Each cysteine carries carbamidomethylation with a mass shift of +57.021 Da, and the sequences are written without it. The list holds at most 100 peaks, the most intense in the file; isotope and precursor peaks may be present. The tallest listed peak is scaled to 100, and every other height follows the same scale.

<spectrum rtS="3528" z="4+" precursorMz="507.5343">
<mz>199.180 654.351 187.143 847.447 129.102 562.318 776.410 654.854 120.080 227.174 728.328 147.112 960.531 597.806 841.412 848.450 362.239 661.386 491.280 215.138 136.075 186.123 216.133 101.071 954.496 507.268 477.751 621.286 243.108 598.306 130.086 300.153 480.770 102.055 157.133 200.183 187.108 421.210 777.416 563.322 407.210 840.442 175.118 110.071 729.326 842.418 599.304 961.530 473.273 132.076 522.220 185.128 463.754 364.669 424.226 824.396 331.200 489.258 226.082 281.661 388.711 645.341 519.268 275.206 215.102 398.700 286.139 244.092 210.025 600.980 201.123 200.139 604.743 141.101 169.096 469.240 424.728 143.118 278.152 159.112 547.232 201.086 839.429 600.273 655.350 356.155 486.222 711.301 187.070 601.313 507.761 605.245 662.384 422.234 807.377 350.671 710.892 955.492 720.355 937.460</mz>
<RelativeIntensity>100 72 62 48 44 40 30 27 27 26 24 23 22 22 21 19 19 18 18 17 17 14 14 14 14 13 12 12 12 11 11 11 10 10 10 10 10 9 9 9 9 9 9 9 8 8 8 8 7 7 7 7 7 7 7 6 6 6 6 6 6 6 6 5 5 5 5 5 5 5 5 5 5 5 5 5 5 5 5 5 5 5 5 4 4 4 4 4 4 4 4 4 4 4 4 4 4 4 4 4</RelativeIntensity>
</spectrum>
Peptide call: LINQNKDQILADVAESKK
Confidence in the match: almost certain
Modifications: none; Molecular formula: C87H151N25O30; Error: +1.1 ppm; Matched intensity: 48%
Matched peaks: 101.071 [imm(Q)], 102.055 [imm(E)], 129.102 [y1-H2O], 130.086 [y1-NH3], 147.112 [y1], 199.180 [a2], 200.183 [a2 isotope], 227.174 [b2], 275.206 [y2], 281.661 [y5++], 286.139 [internal-ADV], 300.153 [internal-LAD], 331.200 [y6++], 362.239 [y3], 388.711 [y7++], 424.226 [y8++], 424.728 [y8++ isotope], 469.240 [b8-NH3++], 473.273 [y4-H2O], 477.751 [b8++], 480.770 [y9++], 491.280 [y4], 562.318 [y5], 563.322 [y5 isotope], 600.980 [y16+++], 601.313 [y16+++ isotope], 661.386 [y6], 662.384 [y6 isotope], 776.410 [y7], 777.416 [y7 isotope], 847.447 [y8], 848.450 [y8 isotope], 937.460 [b8-NH3], 954.496 [b8], 955.492 [b8 isotope], 960.531 [y9], 961.530 [y9 isotope]

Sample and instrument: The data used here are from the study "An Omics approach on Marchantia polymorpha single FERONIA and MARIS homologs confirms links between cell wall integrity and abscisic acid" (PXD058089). The material is from Marchantia polymorpha. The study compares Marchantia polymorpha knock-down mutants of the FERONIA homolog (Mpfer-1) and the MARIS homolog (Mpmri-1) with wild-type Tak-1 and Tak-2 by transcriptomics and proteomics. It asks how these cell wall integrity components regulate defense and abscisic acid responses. Proteins were digested with trypsin. The mass spectrometer used was Q Exactive Plus, with HCD as the fragmentation method.